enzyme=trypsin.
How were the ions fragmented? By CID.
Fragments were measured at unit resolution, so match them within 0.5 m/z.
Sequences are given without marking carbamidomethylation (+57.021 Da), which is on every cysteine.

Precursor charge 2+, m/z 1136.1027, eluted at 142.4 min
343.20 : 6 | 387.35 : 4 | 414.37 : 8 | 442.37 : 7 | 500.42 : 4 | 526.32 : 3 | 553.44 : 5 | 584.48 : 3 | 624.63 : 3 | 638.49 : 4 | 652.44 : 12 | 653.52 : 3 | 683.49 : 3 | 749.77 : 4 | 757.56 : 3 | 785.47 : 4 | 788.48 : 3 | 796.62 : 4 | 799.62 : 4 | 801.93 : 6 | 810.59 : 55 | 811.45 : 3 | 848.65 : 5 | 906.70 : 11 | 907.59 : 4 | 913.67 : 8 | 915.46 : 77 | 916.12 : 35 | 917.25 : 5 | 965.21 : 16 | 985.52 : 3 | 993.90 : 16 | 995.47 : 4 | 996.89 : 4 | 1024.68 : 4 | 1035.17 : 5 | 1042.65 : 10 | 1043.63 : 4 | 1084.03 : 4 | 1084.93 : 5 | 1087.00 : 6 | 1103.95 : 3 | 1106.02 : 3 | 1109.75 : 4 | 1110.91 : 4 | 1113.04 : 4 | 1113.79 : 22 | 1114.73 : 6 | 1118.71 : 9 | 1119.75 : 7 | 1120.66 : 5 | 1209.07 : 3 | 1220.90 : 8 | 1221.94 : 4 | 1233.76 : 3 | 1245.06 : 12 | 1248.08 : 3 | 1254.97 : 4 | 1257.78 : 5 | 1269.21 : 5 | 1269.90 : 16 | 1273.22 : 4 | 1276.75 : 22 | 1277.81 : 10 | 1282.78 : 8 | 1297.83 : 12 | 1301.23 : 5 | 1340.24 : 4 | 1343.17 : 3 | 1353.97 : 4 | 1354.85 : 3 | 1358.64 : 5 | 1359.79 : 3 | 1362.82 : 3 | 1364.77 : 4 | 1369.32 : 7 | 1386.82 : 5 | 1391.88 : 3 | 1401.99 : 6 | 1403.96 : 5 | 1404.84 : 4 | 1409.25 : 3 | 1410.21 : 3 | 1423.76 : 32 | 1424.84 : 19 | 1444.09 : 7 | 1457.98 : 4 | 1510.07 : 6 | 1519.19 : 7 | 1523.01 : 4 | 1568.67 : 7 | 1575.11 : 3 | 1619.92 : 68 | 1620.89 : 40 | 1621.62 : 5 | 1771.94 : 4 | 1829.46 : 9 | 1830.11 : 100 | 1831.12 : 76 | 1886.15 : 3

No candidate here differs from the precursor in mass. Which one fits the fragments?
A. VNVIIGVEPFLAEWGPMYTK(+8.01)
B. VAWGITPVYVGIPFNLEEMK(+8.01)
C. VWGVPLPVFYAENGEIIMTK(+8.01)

Option C, VWGVPLPVFYAENGEIIMTK(+8.01). The matched b and y ions number 2 for A, 3 for B and 25 for C.

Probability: 99%
Interpreted peaks:
y3	387.35
y4	500.42
y7	799.62
y8	913.67
y9	1042.65
y10	1113.79
y11	1276.75
y12	1423.76
y13	1523.01
y14	1619.92
y14^2	810.59
y16	1830.11
y16^2	915.46
y17^2	965.21
y18^2	993.90
b3	343.20
b4	442.37
b6	652.44
b8	848.65
b16	1771.94
y9-18	1024.68
y16-18^2	906.70
a4	414.37
b6 iso1	653.52
y9 iso1	1043.63
y10 iso1	1114.73
y11 iso1	1277.81
y12 iso1	1424.84
y14 iso1	1620.89
y16 iso1	1831.12